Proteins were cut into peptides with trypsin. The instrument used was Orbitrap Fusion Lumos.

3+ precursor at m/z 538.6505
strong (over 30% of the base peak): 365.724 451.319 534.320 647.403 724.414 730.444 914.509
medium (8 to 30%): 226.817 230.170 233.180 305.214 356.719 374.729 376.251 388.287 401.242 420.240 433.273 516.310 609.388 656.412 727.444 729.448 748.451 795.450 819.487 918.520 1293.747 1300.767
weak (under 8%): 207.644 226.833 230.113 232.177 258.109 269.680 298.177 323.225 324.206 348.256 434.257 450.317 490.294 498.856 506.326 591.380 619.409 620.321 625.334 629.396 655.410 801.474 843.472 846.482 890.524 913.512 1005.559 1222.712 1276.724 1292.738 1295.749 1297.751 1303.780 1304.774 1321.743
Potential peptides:
1. [TMTpro]-AGTITAAN[Deamidated]ASK[TMTpro] [0.99]
Calculated monoisotopic mass: 1612.9281 Da
Bonds covered: 10 of 10
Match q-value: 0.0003
Organism: Bdellovibrio bacteriovorus
Residues the ladder does not order: none
Peak annotations: y1 = 451.319 | y2++ = 269.680 | y3 = 609.388 | y4 = 724.414 | y5 = 795.450 | b1 = 376.251 | b2 = 433.273 | b3 = 534.320 | b4 = 647.403 | b5 = 748.451 | b6 = 819.487 | b7 = 890.524 | b8 = 1005.559 | y3-H2O = 591.380 | b3-H2O = 516.310 | b4-H2O = 629.396 | b5-H2O = 730.444 | b6-H2O = 801.474 | a1 = 348.256 | a3 = 506.326 | a4 = 619.409 | int(AAN[Deamidated]) = 258.109 | cleaved tag = 305.214